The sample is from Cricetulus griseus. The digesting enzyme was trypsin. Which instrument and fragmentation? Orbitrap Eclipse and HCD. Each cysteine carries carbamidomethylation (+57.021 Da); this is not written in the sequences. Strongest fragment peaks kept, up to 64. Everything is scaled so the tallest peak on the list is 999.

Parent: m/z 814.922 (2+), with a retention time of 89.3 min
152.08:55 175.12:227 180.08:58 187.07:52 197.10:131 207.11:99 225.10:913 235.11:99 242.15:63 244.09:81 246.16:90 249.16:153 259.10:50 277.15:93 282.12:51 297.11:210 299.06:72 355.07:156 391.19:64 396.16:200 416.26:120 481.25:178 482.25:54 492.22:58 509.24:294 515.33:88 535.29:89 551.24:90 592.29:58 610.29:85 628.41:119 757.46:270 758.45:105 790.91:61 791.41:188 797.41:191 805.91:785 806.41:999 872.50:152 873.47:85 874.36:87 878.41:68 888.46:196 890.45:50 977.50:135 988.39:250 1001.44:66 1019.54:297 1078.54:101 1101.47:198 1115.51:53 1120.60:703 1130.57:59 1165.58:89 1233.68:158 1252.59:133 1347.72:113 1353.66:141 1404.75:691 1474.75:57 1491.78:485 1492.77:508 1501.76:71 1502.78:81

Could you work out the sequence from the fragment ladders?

The precursor has m/z 814.922 and charge 2+, which gives a neutral mass of 1627.829 Da.

The y ions, taken from the C-terminus, build up from water plus a proton (19.018):
y1 175.12: +156.10 = R
y2 246.16: +71.04 = A
y4 416.26: +170.10 = perhaps A + V, or G + L/I (order unknown)
y5 515.33: +99.07 = V
y6 628.41: +113.08 = L/I
y7 757.46: +129.05 = E
y8 872.50: +115.04 = D
y10 1120.60: +248.10 = perhaps F + T, or M(+15.99) + T (order unknown)
y11 1233.68: +113.08 = L/I
y12 1347.72: +114.04 = N
y13 1404.75: +57.03 = G
y14 1491.78: +87.03 = S
MH+ exceeds the last y ion by 137.06, corresponding to H

b series, N-terminal end first, starting from the mass of a proton (1.007):
b2 225.10: +224.09 = perhaps H + S (order unknown)
b3 282.12: +57.02 = G
b4 396.16: +114.04 = N
b5 509.24: +113.08 = L/I
b6 610.29: +101.05 = T
b ion 1001.44: +391.15 = a gap (residues unknown)

b 610.29 plus y 872.50 differs from the neutral mass plus two protons by 147.05 = F

These steps get as far as HSGNLTFDELV{170.10}AR, leaving the gaps open. L = Leu or Ile.

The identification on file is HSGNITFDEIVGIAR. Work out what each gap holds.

- GI: calculated 170.106, observed 170.10
Its calculated mass is 1627.832 Da, and the precursor gives 1627.829.

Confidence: confident, 99%
Peaks accounted for: 175.12 [y1], 246.16 [y2], 416.26 [y4], 515.33 [y5], 628.41 [y6], 757.46 [y7], 872.50 [y8], 1019.54 [y9], 1120.60 [y10], 1233.68 [y11], 1347.72 [y12], 1404.75 [y13], 1491.78 [y14], 225.10 [b2], 282.12 [b3], 396.16 [b4], 509.24 [b5], 610.29 [b6], 1001.44 [b9], 1474.75 [y14-NH3], 492.22 [b5-NH3], 592.29 [b6-H2O], 1252.59 [b12-H2O], 197.10 [a2], 481.25 [a5], 805.91 [prec-H2O²⁺], 806.41 [prec-NH3²⁺], 242.15 [int. GIA], 259.10 [int. SGN], 1492.77 [y14 isotope]